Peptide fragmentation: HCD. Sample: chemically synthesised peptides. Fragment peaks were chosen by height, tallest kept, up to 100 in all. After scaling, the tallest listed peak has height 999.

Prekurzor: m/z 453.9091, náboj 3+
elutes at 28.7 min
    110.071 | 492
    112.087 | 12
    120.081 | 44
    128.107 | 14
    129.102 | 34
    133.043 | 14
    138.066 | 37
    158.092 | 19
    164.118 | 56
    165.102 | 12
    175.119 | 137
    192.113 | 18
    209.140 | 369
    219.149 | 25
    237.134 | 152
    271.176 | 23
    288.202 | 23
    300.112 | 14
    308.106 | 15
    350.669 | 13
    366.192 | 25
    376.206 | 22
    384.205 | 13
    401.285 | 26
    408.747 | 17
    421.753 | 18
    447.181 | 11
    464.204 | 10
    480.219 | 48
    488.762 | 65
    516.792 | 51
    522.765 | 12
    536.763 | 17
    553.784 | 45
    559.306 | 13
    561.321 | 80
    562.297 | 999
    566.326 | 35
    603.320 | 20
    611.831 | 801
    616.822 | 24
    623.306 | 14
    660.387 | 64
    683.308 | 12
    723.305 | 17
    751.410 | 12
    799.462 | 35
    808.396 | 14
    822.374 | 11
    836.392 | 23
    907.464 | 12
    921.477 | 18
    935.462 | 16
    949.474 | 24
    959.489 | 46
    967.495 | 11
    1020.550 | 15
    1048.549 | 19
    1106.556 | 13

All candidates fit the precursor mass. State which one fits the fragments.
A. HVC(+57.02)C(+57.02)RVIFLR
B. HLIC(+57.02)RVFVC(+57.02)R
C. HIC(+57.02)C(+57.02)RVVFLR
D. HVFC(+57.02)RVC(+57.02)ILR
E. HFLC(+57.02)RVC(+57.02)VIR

(D)
Count of matched b and y ions: 6 for A, 2 for B, 4 for C, 14 for D and 4 for E.

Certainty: 0.99
Ion assignments: [(110.07, "imm(H)"), (112.09, "imm(R-NH3)"), (120.08, "imm(F)"), (133.04, "imm(C(cam))"), (158.09, "y1-NH3"), (175.12, "y1"), (209.14, "a2"), (237.13, "b2"), (271.18, "y2-NH3"), (288.20, "y2"), (308.11, "FC(+57.02) internal"), (350.67, "b5^2+"), (366.19, "b3-H2O"), (384.21, "b3"), (401.29, "y3"), (408.75, "y6^2+"), (464.20, "FC(+57.02)R internal"), (480.22, "b7^2+"), (488.76, "y7^2+"), (536.76, "b8^2+"), (553.78, "y8-NH3^2+"), (561.32, "y4"), (562.30, "y8^2+"), (603.32, "y9-NH3^2+"), (611.83, "y9^2+"), (660.39, "y5"), (683.31, "b5-NH3"), (799.46, "y6-NH3"), (959.49, "y7-NH3"), (1106.56, "y8-NH3")]